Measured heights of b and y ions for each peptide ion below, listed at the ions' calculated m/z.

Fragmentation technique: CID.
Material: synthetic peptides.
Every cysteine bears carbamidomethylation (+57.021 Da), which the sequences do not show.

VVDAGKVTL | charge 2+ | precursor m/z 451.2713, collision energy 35
132.102	1	y1+
199.144	30	b2+
233.150	5	y2+
259.171	1	y5++
314.171	9	b3+
332.218	1	y3+
335.200	1	b7++
352.203	1	y7++
385.208	10	b4+
385.724	5	b8++
401.737	2	y8++
442.230	21	b5+
460.313	1	y4+
517.334	17	y5+
570.325	2	b6+
588.372	10	y6+
669.393	6	b7+
703.398	100	y7+
770.441	11	b8+
802.467	2	y8+

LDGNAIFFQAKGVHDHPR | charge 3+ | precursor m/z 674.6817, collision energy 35
205.119	1	y3++
229.118	5	b2+
272.172	5	y2+
286.140	3	b3+
331.162	4	y5++
400.183	5	b4+
409.207	24	y7++
409.231	24	y3+
471.220	13	b5+
473.254	7	y8++
524.258	4	y4+
572.802	8	y10++
584.304	11	b6+
603.319	26	b11++
646.336	57	y11++
661.316	15	y5+
681.364	1	b13++
719.871	100	y12++
731.372	3	b7+
749.894	5	b14++
760.385	8	y6+
776.413	86	y13++
807.407	24	b15++
811.931	43	y14++
817.406	15	y7+
868.953	19	y15++
875.937	6	b16++
878.441	3	b8+
897.463	75	y16++
924.463	5	b17++
945.501	4	y8+
954.977	42	y17++
1006.499	3	b9+
1016.538	3	y9+
1077.536	2	b10+
1144.597	2	y10+
1205.631	1	b11+
1262.653	1	b12+
1361.721	1	b13+
1613.807	1	b15+

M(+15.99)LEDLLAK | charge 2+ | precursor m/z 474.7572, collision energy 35
147.113	4	y1+
218.150	15	y2+
222.663	1	y4++
261.127	24	b2+
280.176	1	y5++
331.234	11	y3+
344.697	1	y6++
390.169	12	b3+
401.239	1	y7++
444.318	15	y4+
505.196	6	b4+
559.345	27	y5+
618.280	4	b5+
688.388	100	y6+
731.364	8	b6+
801.472	12	y7+
802.401	11	b7+

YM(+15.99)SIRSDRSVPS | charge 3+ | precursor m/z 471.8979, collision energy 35
203.103	19	y2+
273.156	2	y5++
302.171	3	y3+
311.106	8	b2+
334.165	4	b5++
389.203	4	y4+
398.138	20	b3+
435.195	10	b7++
452.236	10	y8++
508.778	3	y9++
511.222	2	b4+
513.245	2	b8++
545.304	11	y5+
552.294	49	y10++
606.296	100	b10++
625.812	16	y11++
654.822	10	b11++
660.331	2	y6+
667.323	3	b5+
747.363	7	y7+
754.355	1	b6+
869.382	1	b7+
903.464	1	y8+
1103.580	1	y10+

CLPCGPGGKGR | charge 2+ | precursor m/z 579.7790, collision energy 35
175.119	2	y1+
232.140	2	y2+
237.643	1	y5++
274.122	8	b2+
286.169	1	y6++
314.680	1	y7++
360.235	1	y3+
371.175	3	b3+
394.695	12	y8++
417.257	1	y4+
443.222	100	y9++
464.212	1	b9++
474.278	2	y5+
492.723	1	b10++
499.764	3	y10++
571.331	67	y6+
588.227	1	b5+
628.353	10	y7+
685.280	1	b6+
742.301	1	b7+
788.383	4	y8+
799.323	1	b8+
885.436	58	y9+
927.418	1	b9+
984.439	3	b10+
998.520	1	y10+

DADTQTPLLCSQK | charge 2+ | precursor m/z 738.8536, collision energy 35
275.171	1	y2+
302.098	3	b3+
362.203	12	y3+
403.146	17	b4+
423.231	1	y7++
473.755	1	y8++
522.234	38	y4+
531.205	19	b5+
537.784	2	y9++
588.308	17	y10++
632.252	49	b6+
635.318	15	y5+
645.822	14	y11++
681.340	1	y12++
748.402	2	y6+
842.389	7	b8+
845.455	100	y7+
946.503	71	y8+
955.473	21	b9+
1074.561	13	y9+
1115.504	11	b10+
1175.609	4	y10+
1202.536	2	b11+
1290.636	1	y11+
1330.594	3	b12+

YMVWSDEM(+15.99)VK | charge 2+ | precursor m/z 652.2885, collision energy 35
246.181	1	y2+
295.111	41	b2+
319.147	1	y5++
393.217	3	y3+
394.180	22	b3+
455.702	1	y7++
505.237	18	y8++
522.259	6	y4+
570.757	3	y9++
580.259	17	b4+
637.286	12	y5+
667.291	3	b5+
724.318	54	y6+
782.318	4	b6+
910.398	100	y7+
911.360	23	b7+
1009.466	76	y8+
1058.396	2	b8+
1140.506	2	y9+
1157.464	7	b9+